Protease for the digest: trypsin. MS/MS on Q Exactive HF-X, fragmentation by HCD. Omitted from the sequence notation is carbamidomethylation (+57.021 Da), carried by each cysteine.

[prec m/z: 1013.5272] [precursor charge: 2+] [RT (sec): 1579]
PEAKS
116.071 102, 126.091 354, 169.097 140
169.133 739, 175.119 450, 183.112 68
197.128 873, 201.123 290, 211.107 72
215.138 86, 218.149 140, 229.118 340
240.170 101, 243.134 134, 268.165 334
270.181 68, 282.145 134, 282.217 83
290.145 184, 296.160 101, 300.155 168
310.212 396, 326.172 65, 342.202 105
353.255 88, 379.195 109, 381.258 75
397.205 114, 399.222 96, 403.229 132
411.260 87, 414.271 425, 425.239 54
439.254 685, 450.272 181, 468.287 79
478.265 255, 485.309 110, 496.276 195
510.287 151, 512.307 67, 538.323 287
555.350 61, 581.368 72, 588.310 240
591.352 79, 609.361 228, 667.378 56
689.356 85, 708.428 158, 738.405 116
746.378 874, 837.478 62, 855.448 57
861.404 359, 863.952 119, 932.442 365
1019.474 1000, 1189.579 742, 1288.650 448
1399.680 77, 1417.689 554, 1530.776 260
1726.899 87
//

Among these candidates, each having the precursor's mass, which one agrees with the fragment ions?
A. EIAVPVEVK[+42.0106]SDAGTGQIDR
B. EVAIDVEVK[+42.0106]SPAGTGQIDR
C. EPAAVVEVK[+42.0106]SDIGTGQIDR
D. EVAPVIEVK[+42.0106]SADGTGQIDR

EVAPVIEVK[+42.0106]SADGTGQIDR, labeled D.

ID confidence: 99%
Peak labels:
126.09	K(ac)-NH3 immonium
169.10	internal-AP
169.13	internal-PV-CO
175.12	y1+
197.13	internal-PV
201.12	a2+
211.11	b2-H2O+
215.14	internal-IE-CO
229.12	b2+
243.13	internal-IE
268.17	internal-VAP
270.18	internal-VK[+42.0106]
282.15	b3-H2O+
290.15	y2+
300.16	b3+
310.21	internal-PVI
342.20	internal-VIE
379.20	b4-H2O+
397.21	b4+
399.22	internal-EVK[+42.0106]
403.23	y3+
439.25	internal-PVIE
478.27	b5-H2O+
496.28	b5+
512.31	internal-IEVK[+42.0106]
538.32	internal-PVIEV
581.37	a6+
588.31	y5+
591.35	b6-H2O+
609.36	b6+
689.36	y6+
708.43	internal-PVIEVK[+42.0106]
738.41	b7+
746.38	y7+
837.48	b8+
861.40	y8+
863.95	y16++
932.44	y9+
1019.47	y10+
1189.58	y11+
1288.65	y12+
1399.68	y13-H2O+
1417.69	y13+
1530.78	y14+
1726.90	y16+